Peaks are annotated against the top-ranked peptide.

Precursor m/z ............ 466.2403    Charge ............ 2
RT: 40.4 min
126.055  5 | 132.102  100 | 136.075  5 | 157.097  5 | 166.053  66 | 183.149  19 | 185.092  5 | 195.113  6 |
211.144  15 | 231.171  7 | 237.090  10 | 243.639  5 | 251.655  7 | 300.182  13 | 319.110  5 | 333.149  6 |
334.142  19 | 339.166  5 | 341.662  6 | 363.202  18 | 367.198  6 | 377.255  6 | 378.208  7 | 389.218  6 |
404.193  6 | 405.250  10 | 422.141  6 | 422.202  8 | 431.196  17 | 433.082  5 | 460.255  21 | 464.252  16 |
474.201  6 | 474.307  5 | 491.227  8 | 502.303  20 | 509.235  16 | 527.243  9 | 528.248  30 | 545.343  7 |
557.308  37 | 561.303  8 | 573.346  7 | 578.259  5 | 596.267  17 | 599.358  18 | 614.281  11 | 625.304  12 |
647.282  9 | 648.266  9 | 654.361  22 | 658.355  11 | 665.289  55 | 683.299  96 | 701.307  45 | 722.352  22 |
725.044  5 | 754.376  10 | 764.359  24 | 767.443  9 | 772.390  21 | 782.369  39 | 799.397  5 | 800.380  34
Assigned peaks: y1+ +L (132.102), y2+ +V (231.171), b2+ +SP (185.092), b4+ +GP (339.166), b6+ +ST (527.243), b7+ +S (614.281), b8+ +S (701.307), b9+ +V (800.380), b6-H2O+ (509.235), b7-H2O+ (596.267), b8-H2O+ (683.299), b9-H2O+ (782.369), a2+ (157.097)
Putative peptide: SPGPSTSSVL
Confidence in the match: 0.98
Lower-ranked matches: none close
PTMs: none
Chemical formula: C39H66N10O16
Theoretical neutral mass: 930.4658 Da
Cleavages seen: 6 of 9
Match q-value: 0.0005
From protein: Selenoprotein S (SELENOS, Q9BQE4)
Order taken from the database: S1-P2, G3-P4, S5-T6
Probable second peptide in the scan: IPPPPPPAM[+15.9949], charge 2, m/z 466.75; its peaks: y1+ (166.053), b2+ (211.144), y2+ (237.090), y3+ (334.142), b4+ (405.250), y4+ (431.196), b5+ (502.303), y5+ (528.248), b6+ (599.358), y6+ (625.304), y7+ (722.352), b8+ (767.443)

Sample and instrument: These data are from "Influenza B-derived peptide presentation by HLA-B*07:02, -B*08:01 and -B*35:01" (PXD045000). Sample organism: Homo sapiens. Sample details: strain: C1R.B*07:02; material: B-lymphoblastoid cells; genotype: transfected with HLA-B*07:02; treatment: uninfected; extract: HLA class I peptides immunopurified with W6/32 antibody; fraction: pool 2. The analysis was done without digesting the sample with a protease. MS instrument: Q Exactive.